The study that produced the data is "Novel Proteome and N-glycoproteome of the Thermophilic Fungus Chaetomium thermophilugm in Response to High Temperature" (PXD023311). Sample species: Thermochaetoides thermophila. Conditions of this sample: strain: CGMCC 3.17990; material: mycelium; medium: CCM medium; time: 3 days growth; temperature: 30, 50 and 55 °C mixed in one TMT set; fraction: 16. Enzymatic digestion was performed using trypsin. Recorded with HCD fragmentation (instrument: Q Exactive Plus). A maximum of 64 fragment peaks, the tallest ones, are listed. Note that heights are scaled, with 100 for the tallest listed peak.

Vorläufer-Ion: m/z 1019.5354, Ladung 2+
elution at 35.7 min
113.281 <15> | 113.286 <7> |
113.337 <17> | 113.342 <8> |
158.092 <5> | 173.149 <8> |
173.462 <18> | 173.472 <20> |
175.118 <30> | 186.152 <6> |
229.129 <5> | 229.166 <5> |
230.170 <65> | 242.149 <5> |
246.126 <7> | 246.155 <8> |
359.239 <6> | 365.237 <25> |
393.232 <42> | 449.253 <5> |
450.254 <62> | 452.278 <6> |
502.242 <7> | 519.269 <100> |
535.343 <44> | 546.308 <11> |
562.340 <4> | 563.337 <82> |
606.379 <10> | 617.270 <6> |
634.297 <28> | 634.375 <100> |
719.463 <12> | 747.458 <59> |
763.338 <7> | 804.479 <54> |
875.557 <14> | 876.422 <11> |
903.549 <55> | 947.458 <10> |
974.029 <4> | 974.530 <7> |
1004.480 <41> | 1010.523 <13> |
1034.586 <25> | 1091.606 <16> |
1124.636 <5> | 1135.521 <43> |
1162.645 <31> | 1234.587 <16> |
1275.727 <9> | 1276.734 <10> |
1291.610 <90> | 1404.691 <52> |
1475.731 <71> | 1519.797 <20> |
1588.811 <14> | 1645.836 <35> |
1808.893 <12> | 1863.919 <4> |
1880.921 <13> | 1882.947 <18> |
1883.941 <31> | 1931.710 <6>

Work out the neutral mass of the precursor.
2037.056 Da, calculated as (m/z − 1.00728) × 2.

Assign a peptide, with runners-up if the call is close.
(+229.16)-YGIALGVMGALEDC(+57.02)IAR (confident, 99%)

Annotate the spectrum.
y1 175.118
y2 246.155
y3 359.239
y4 519.269
y5 634.297
y6 763.338
y7 876.422
y8 947.458
y9 1004.480
y10 1135.521
y11 1234.587
y12 1291.610
y13 1404.691
y14 1475.731
y15 1588.811
y16 1645.836
b1 393.232
b2 450.254
b3 563.337
b4 634.375
b5 747.458
b6 804.479
b7 903.549
b8 1034.586
b9 1091.606
b10 1162.645
b11 1275.727
b13 1519.797
y1-NH3 158.092
y2-NH3 229.129
y4-NH3 502.242
y5-NH3 617.270
a1 365.237
a3 535.343
a4 606.379
a5 719.463
a7 875.557
prec-H2O++ 1010.523
internal GIA 242.149
intact tag 230.170
b11 13C 1276.734

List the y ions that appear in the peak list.
y1, y2, y3, y4, y5, y6, y7, y8, y9, y10, y11, y12, y13, y14, y15 and y16.